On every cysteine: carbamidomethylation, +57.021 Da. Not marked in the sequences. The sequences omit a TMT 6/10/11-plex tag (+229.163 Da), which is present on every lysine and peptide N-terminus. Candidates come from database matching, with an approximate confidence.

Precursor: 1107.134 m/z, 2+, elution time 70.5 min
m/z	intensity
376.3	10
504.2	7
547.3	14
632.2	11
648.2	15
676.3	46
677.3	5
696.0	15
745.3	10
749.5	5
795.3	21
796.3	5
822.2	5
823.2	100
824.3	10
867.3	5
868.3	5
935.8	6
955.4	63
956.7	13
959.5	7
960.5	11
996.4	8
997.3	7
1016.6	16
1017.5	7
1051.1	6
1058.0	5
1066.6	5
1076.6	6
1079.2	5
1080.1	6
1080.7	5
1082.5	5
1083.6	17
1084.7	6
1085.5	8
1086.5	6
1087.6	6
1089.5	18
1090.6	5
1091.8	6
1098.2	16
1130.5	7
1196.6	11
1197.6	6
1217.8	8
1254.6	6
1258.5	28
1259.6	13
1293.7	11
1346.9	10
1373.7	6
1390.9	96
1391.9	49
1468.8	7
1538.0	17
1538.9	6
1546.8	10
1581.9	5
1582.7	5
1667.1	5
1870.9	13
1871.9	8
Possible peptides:
* STEEFPPLQPILQQK 99%
Molecular formula: C96[13C]8H167N21[15N]2O29; Theoretical neutral mass: 2212.2509 Da; Explained intensity: 72%; Backbone bonds with an ion: 11 of 14; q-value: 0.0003; Protein match: Integrin alpha-4 (ITGA4, P13612); Position in protein: 592-606; Species: Homo sapiens
Peak annotations: b5 823.2, y10 1390.9, y6 955.4, y10 isotope 1391.9, b4 676.3, b9 1258.5, a5 795.3, y11 1538.0, y7 1083.6, prec-18^2 1098.2, a4 648.2, y10^2 696.0, b3 547.3, b9 isotope 1259.6, y9 1293.7, y3 632.2, y8 1196.6, b5 isotope 824.3, y1 376.3, y4 745.3, y2 504.2, b11 1468.8, b8 1130.5, y8 isotope 1197.6, y7 isotope 1084.7, y11 isotope 1538.9, y10-17 1373.7, y7-17 1066.6, b12 1581.9, b12 isotope 1582.7, b4 isotope 677.3

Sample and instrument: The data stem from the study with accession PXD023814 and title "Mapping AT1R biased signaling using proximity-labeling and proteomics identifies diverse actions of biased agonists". Organism: Homo sapiens. Sample conditions: material: cells (streptavidin-enriched proximity-labeled proteins); genotype: doxycycline-inducible AT1R-APEX overexpression; extract: biotin-streptavidin enrichment; method: TMT multiplexed labeling, Orbitrap. The peptides result from digestion with trypsin. Method used for fragmentation: CID. Fragment masses are of low resolution, good to about 0.5 m/z.